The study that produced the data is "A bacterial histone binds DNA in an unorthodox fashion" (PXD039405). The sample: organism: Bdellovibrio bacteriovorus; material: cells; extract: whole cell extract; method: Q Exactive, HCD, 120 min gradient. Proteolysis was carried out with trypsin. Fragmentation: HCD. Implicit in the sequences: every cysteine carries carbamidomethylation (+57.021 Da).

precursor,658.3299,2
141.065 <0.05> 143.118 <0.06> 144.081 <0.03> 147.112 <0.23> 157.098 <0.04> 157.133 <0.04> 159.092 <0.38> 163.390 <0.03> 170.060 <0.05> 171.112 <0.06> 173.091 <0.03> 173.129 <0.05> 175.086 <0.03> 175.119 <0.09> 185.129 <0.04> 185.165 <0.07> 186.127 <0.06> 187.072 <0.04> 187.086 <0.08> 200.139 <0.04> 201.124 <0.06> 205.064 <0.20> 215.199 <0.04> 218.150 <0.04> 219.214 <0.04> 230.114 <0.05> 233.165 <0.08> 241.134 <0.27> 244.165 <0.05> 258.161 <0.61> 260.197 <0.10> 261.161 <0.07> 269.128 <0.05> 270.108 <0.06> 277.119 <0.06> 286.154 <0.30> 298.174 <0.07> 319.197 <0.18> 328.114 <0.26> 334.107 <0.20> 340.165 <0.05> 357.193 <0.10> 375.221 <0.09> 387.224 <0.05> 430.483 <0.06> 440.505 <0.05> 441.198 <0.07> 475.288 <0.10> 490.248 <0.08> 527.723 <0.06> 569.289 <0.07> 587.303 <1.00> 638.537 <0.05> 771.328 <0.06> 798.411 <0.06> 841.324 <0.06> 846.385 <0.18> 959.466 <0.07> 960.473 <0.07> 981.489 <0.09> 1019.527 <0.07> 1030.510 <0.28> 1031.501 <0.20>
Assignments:
587.303: y5
258.161: a2
159.092: W immonium
286.154: b2
1030.510: y10
328.114: internal-DPN(deam)
147.112: y1
846.385: y8
357.193: b3
260.197: y2
375.221: y3
490.248: y4
960.473: y9 M+1
569.289: y5-H2O
959.466: y9
441.198: internal-PN(deam)DI
171.112: internal-VA
270.108: internal-GDP
143.118: internal-VA-CO
201.124: internal-LS
173.129: internal-LS-CO
157.133: internal-AL-CO
185.129: internal-AL
Peptide: WVALSGDPN(deam)DIK (99%)
Mods: deamidation on N9
Formula: C59H90N14O20
Mass error: -0.3 ppm
Matched intensity: 58%
Protein match: Urocanate hydratase (hutU, Q6MJM2)
Protein positions: 360-371
Observed mass: 1314.645 Da
Stretches of unproven order: W1-V2, S5-D7